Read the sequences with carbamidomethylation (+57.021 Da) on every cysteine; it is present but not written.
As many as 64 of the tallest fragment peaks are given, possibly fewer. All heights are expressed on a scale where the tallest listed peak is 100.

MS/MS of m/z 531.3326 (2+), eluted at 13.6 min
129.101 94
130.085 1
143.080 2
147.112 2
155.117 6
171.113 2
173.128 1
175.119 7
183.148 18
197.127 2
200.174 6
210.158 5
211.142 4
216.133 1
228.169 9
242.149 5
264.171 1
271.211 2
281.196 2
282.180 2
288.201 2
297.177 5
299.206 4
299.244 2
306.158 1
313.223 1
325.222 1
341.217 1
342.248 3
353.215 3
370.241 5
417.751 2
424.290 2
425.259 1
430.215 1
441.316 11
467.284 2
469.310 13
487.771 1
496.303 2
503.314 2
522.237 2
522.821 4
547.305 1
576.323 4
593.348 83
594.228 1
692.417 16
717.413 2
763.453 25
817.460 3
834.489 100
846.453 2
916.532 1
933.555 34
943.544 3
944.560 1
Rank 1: KVAAVPAHIR
Match confidence: firm
PTMs: none; Explained intensity: 71%; Organism: Caenorhabditis elegans; Measured neutral mass: 1060.651 Da; Residues whose order the peaks leave open: P6-A7
Assignments: 143.080 int AA, 171.113 int VA, 175.119 y1, 197.127 int VP, 200.174 a2, 210.158 b2-H2O, 211.142 b2-NH3, 228.169 b2, 242.149 int VAA, 271.211 a3, 281.196 b3-H2O, 282.180 b3-NH3, 288.201 y2, 297.177 y5++, 299.206 b3, 341.217 int VAAV, 342.248 a4, 353.215 b4-NH3, 370.241 b4, 417.751 y8++, 425.259 y3, 441.316 a5, 467.284 y9++, 469.310 b5, 522.821 p-NH3++, 576.323 y5-NH3, 593.348 y5, 692.417 y6, 763.453 y7, 817.460 y8-NH3, 834.489 y8, 916.532 y9-NH3, 933.555 y9

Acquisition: Sample: Caenorhabditis elegans. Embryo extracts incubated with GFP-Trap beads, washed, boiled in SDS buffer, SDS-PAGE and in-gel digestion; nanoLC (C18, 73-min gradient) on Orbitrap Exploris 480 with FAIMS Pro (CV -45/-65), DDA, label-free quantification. Conditions of this sample: material: embryos; treatment: heat stress (26 °C); extract: GFP-Trap immunoprecipitation. The protease used was trypsin. Fragmentation by HCD; spectra measured on Orbitrap Exploris 480.